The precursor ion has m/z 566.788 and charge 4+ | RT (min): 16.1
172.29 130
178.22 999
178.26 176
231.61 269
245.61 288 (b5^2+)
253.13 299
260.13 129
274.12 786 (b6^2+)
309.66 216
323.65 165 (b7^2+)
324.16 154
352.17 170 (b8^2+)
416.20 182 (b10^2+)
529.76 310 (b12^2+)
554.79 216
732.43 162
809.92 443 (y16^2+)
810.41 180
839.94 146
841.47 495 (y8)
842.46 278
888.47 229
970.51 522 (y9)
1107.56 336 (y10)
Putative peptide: HGTGHGVGAGLNVHEGPQSISPR
Confidence in the match: fairly high
Modifications: none | Neutral mass: 2263.123 Da

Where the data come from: Taxon: Pyropia haitanensis. Conditions of this sample: material: thalli; treatment: desiccation to 5% relative water content. The proteins underwent trypsin digestion. For these measurements the instrument was Orbitrap Fusion Lumos and fragmentation was done by HCD.